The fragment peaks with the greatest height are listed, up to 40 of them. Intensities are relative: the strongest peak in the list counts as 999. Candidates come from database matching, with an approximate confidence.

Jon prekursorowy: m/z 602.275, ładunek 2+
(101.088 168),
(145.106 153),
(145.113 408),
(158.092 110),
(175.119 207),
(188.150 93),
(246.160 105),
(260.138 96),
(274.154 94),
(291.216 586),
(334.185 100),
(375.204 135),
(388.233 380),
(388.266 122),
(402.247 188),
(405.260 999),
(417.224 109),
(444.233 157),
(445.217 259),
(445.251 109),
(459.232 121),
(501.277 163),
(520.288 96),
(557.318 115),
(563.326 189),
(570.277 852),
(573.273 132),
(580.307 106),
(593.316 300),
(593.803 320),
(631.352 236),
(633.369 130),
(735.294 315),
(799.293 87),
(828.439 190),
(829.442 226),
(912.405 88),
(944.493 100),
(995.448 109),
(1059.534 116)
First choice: (itraq4)-M(ox)SC(pam)MDNK(itraq4) - 0.65
Matched peaks: {"y2": 405.260, "p-CH4SO^2+": 570.277, "y1": 291.216, "y2-NH3": 388.233, "b5-CH4SO": 735.294, "y3": 520.288, "y6": 912.405, "b5": 799.293}

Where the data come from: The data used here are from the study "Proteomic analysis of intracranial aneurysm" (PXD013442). Origin (species): Homo sapiens. Sample details: material: brain vessel tissue; groups in itraq mix: control and three intracranial aneurysm subgroups (pooled). Protease: trypsin. Recorded with HCD fragmentation (instrument: LTQ Orbitrap).